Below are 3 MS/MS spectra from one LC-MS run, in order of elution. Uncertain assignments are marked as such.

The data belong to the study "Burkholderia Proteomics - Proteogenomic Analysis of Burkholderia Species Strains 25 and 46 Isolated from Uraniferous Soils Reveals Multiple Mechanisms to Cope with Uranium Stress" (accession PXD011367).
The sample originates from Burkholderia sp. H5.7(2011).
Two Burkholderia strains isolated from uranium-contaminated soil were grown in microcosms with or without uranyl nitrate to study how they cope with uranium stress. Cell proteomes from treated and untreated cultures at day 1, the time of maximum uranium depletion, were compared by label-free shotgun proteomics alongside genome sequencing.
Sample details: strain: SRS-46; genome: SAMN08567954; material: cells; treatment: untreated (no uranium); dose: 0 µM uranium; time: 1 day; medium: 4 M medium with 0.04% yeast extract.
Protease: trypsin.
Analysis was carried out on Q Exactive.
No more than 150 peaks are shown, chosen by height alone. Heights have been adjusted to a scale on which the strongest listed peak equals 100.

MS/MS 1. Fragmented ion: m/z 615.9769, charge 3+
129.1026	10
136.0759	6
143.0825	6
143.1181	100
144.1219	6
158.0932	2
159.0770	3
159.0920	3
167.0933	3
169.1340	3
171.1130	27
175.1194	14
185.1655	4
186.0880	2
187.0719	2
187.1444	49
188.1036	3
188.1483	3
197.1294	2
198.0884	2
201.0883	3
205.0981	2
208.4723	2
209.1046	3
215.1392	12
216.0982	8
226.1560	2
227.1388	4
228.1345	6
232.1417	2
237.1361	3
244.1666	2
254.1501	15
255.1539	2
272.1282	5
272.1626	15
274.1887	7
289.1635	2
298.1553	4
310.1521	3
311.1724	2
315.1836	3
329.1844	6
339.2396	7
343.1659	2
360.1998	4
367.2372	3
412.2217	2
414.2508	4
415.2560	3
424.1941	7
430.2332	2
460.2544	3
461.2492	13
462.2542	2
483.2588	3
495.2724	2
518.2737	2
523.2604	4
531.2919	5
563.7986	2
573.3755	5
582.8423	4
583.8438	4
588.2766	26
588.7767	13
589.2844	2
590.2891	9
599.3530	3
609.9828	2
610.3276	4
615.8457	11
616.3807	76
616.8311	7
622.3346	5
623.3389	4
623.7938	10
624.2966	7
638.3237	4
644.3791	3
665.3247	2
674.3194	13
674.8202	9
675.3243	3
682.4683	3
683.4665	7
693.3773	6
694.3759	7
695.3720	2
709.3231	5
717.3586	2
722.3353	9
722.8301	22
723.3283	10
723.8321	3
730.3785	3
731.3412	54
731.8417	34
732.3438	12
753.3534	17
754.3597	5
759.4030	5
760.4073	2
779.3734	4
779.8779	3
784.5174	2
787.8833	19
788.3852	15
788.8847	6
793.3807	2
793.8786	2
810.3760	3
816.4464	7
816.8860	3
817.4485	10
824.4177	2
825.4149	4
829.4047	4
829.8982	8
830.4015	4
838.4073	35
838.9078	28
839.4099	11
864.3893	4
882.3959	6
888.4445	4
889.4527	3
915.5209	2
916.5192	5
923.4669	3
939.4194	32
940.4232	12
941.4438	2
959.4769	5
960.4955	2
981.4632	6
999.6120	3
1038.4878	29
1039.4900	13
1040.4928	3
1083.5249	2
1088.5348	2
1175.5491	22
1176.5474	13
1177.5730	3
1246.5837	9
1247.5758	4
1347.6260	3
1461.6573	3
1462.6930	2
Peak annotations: 175.1194 (y1), 289.1635 (y2), 360.1998 (y3), 461.2492 (y4), 590.2891 (y5), 753.3534 (y6), 882.3959 (y7), 981.4632 (y8), 1175.5491 (y9), 588.2766 (y9++), 1246.5837 (y10), 623.7938 (y10++), 1347.6260 (y11), 674.3194 (y11++), 731.3412 (y12++), 787.8833 (y13++), 838.4073 (y14++), 171.1130 (b2), 272.1626 (b3), 158.0932 (y1-NH3), 864.3893 (y7-H2O), 722.3353 (y12-H2O++), 722.8301 (y12-NH3++), 829.4047 (y14-H2O++), 829.8982 (y14-NH3++), 254.1501 (b3-H2O), 367.2372 (b4-H2O), 143.1181 (a2), 244.1666 (a3), 186.0880 (int. AN), 187.1444 (int. IT-CO), 188.1036 (int. NT-CO), 197.1294 (int. IT-H2O), 198.0884 (int. NT-H2O), 215.1392 (int. IT), 216.0982 (int. NT), 228.1345 (int. IN), 311.1724 (int. TIN-H2O), 329.1844 (int. TIN), 430.2332 (int. TINT), 136.0759 (Imm-Y), 144.1219 (a2 13C), 188.1483 (int. IT-CO 13C), 255.1539 (b3-H2O 13C), 462.2542 (y4 13C), 588.7767 (y9++ 13C), 624.2966 (y10++ 13C), 674.8202 (y11++ 13C), 675.3243 (y11++ 13C2), 723.3283 (y12-NH3++ 13C), 723.8321 (y12-NH3++ 13C2), 731.8417 (y12++ 13C), 732.3438 (y12++ 13C2), 754.3597 (y6 13C), 788.3852 (y13++ 13C), 788.8847 (y13++ 13C2), 830.4015 (y14-NH3++ 13C), 838.9078 (y14++ 13C), 839.4099 (y14++ 13C2), 1176.5474 (y9 13C)
Call: GITINTAH[+57.0215]VEYETANR (possible, 60%); else GITINTAHVE[+57.0215]YETANR (unlikely, 15%); else other (unlikely, 25%)

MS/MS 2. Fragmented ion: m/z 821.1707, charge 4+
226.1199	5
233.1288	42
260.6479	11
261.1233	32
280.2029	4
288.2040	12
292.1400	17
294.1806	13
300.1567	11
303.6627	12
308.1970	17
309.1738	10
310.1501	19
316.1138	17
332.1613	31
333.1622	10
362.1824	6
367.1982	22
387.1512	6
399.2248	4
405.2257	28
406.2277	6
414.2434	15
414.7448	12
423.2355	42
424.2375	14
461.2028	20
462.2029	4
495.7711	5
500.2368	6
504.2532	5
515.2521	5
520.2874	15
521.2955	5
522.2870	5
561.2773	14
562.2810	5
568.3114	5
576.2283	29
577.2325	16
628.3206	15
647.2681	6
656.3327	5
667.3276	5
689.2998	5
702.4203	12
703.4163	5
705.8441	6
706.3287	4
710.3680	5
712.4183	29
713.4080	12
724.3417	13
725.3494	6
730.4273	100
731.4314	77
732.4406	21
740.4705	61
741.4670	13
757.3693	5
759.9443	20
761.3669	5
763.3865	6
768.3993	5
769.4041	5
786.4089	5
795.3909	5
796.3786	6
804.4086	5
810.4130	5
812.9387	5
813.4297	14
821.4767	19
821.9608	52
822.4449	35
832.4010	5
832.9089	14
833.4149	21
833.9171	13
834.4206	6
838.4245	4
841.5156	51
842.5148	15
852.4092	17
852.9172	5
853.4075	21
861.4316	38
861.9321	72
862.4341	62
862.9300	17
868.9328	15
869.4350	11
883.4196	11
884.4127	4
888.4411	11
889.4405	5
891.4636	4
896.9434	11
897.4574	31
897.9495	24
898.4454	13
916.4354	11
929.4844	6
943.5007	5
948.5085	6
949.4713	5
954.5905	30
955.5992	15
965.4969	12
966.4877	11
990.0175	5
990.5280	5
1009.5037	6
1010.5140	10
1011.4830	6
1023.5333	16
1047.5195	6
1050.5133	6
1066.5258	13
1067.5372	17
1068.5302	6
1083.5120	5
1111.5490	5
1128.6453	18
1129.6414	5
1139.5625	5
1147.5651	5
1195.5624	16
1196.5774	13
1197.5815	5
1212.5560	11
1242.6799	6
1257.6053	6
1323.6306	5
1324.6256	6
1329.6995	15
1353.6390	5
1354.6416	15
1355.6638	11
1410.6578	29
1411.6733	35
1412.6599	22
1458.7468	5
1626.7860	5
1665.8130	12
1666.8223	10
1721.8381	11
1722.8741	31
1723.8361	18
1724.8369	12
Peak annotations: 367.1982 (y3), 561.2773 (y4), 724.3417 (y5), 852.4092 (y6), 965.4969 (y7), 1066.5258 (y8), 1195.5624 (y9), 1323.6306 (y10), 1410.6578 (y11), 705.8441 (y11++), 1721.8381 (y14), 861.4316 (y14++), 896.9434 (y15++), 310.1501 (b3), 423.2355 (b4), 520.2874 (b5), 260.6479 (b5++), 309.1738 (b6++), 730.4273 (b7), 414.2434 (b8++), 495.7711 (b9++), 888.4411 (y15-NH3++), 1324.6256 (y23-NH3++), 292.1400 (b3-H2O), 405.2257 (b4-H2O), 712.4183 (b7-H2O), 522.2870 (b10-H2O++), 300.1567 (int. DAL), 308.1970 (int. LPP), 316.1138 (int. AED), 332.1613 (int. PYA), 387.1512 (int. AEDA), 399.2248 (int. PTIS), 461.2028 (int. PYAE), 568.3114 (int. PPLPY), 576.2283 (int. PYAED), 647.2681 (int. PYAEDA), 333.1622 (int. PYA 13C), 406.2277 (b4-H2O 13C), 414.7448 (b8++ 13C), 424.2375 (b4 13C), 462.2029 (int. PYAE 13C), 521.2955 (b5 13C), 562.2810 (y4 13C), 577.2325 (int. PYAED 13C), 725.3494 (y5 13C), 731.4314 (b7 13C), 732.4406 (b7 13C2), 861.9321 (y14++ 13C), 862.4341 (y14++ 13C2), 862.9300 (y14++ 13C3), 1067.5372 (y8 13C), 1411.6733 (y11 13C)
Call: AHTLPPLPYAEDALAPTISQETIQYH[+57.0215]YGK (likely, 75%); else other (unlikely, 25%)

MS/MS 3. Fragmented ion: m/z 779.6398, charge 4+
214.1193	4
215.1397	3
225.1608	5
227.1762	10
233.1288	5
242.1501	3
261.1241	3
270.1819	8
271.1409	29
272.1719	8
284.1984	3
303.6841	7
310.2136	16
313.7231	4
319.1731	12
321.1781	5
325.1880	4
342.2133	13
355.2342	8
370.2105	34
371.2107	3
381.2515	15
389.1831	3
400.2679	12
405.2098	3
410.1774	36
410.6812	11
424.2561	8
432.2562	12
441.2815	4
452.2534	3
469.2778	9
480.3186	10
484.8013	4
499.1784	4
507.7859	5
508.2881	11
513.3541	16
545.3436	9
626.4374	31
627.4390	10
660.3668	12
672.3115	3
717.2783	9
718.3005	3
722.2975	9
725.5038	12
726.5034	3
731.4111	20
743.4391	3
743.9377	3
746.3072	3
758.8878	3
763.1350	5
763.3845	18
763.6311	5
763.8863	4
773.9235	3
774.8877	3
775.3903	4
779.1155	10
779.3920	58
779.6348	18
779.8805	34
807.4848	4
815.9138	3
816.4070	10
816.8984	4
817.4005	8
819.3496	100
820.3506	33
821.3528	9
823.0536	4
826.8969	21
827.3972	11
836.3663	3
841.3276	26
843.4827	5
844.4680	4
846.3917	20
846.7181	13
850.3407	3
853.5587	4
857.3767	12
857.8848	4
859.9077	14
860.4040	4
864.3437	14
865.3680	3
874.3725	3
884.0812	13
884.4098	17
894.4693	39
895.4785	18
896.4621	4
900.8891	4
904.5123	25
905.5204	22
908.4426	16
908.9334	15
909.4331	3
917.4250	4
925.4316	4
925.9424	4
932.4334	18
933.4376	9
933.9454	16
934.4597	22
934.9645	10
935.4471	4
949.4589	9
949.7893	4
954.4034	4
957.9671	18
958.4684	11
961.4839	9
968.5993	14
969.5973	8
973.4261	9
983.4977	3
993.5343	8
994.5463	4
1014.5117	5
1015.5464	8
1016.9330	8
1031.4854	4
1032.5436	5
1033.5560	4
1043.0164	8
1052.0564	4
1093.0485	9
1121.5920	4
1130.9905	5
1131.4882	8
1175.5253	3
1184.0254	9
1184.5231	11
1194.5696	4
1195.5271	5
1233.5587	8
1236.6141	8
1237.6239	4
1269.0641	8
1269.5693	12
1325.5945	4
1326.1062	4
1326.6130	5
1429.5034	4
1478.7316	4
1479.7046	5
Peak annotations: 321.1781 (y3), 722.2975 (y7), 819.3496 (y8), 410.1774 (y8++), 932.4334 (y9), 1194.5696 (y11), 857.3767 (y16++), 900.8891 (y17++), 1184.0254 (y22++), 1233.5587 (y23++), 1269.0641 (y24++), 846.3917 (y24+++), 884.0812 (y25+++), 949.4589 (y27+++), 270.1819 (b3), 961.4839 (b19++), 1043.0164 (b20++), 1175.5253 (y22-NH3++), 775.3903 (precursor-NH3++++), 779.6348 (precursor++++), 284.1984 (int. VIA), 310.2136 (int. PVI), 381.2515 (int. PVIA), 480.3186 (int. PVIAV), 499.1784 (int. PGNDD), 410.6812 (y8++ 13C), 779.8805 (precursor++++ 13C), 820.3506 (y8 13C), 821.3528 (y8 13C2), 857.8848 (y16++ 13C), 884.4098 (y25+++ 13C), 933.4376 (y9 13C), 949.7893 (y27+++ 13C), 1184.5231 (y22++ 13C), 1269.5693 (y24++ 13C)
Call: LGVPVIAVVDTNHSPEGVDYVIPGNDDSSK plus a sodium ion in place of a proton (+21.982 Da), site not determined (possible, 40%); else other (possible, 60%)